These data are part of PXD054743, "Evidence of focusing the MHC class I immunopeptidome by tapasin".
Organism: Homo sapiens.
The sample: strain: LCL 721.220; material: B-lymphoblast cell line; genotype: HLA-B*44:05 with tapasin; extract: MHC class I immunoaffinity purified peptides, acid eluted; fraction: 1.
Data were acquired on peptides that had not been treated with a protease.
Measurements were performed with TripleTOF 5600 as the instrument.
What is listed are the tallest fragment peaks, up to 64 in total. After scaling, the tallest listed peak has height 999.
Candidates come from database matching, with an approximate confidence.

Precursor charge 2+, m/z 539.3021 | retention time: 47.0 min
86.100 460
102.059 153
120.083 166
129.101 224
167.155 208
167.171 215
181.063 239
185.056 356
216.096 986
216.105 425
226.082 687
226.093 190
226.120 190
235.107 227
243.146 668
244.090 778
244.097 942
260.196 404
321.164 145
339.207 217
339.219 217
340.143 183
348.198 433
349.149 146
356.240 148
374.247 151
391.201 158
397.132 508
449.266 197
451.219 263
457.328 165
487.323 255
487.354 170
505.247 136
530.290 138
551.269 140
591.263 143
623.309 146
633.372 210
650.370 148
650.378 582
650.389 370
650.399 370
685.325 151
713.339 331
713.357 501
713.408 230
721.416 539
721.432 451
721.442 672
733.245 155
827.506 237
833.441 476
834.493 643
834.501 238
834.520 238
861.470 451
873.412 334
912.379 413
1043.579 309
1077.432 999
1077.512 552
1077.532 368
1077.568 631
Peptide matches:
1) NEIAYLNKL 0.95
PTMs: none | Formula: C49H80N12O15 | Calculated monoisotopic mass: 1076.5866 Da | Explained intensity: 21% | Neutral mass: 1076.590 Da | Order not fixed by the main ion series: N1-E2, K8-L9
Identified fragments: 216.096: a2 | 226.082: b2-H2O | 244.090: b2 | 260.196: y2 | 374.247: y3 | 487.323: y4 | 530.290: precursor-H2O²⁺ | 633.372: y5-NH3 | 650.389: y5 | 721.432: y6 | 834.501: y7